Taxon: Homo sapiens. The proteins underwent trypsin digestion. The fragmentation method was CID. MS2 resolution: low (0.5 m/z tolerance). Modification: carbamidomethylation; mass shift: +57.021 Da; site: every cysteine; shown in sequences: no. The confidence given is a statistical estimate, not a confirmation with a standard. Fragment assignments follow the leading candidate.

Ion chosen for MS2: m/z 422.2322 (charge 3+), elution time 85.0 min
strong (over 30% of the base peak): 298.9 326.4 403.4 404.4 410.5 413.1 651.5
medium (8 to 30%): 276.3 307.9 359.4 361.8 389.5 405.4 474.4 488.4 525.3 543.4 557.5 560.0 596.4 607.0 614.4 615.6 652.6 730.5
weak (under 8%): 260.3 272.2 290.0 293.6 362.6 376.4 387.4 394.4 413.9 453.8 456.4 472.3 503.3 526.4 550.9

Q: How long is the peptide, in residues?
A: A total of 11 residues.

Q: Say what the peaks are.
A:
ion	m/z
y2	260.3
y3	359.4
y4	488.4
y5	651.5
y5^2	326.4
y6^2	361.8
b4	456.4
b5	543.4
b5^2	272.2
b6	614.4
b6^2	307.9
b7^2	389.5
b8^2	453.8
b9^2	503.3
b5-18	525.3
b6-18	596.4
b6-18^2	298.9
b10-18^2	550.9
b10^2 or y10-18^2	560.0
b6 isotope	615.6
y5 isotope	652.6

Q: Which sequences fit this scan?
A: QVVESAYEVIK - very strong, 99%

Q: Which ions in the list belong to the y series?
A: y2, y3, y4, y5 and y6.

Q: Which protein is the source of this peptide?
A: L-lactate dehydrogenase A chain (LDHA, P00338), residues 233 to 243.